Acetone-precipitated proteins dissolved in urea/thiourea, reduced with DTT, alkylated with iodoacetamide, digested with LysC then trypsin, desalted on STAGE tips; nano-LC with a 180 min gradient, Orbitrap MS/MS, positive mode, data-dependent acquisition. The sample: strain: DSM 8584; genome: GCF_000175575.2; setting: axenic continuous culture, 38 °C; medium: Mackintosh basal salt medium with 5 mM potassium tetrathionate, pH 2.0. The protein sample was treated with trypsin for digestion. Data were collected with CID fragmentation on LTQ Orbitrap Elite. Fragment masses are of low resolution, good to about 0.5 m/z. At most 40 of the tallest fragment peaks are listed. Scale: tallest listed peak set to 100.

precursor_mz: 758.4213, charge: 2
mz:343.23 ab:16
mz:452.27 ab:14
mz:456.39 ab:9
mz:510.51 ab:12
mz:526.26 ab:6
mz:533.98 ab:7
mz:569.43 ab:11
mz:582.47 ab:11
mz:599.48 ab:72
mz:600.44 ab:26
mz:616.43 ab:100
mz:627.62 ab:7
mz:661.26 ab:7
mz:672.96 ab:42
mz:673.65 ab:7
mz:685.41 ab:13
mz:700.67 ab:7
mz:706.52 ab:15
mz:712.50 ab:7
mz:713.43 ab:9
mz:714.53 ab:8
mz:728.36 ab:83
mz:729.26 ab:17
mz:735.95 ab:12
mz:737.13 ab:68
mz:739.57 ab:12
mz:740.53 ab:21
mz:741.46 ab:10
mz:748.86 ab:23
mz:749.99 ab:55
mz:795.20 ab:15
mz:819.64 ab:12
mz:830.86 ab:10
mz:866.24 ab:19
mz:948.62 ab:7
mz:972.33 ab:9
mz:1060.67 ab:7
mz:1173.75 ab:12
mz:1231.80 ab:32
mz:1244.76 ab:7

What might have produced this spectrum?
1) [+43.0058]-QLPDAEIHLLAPR (fairly confident, 85%)

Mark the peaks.
y3 343.23
y4 456.39
y5 569.43
y6 706.52
y7 819.64
y8 948.62
y9^2 510.51
y11 1231.80
y11^2 616.43
y12^2 672.96
b9 1060.67
b10 1173.75
b11 1244.76

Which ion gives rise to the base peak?
m/z 616.43 is y11^2: the last 11 residues (PDAEIHLLAPR), charge 2+.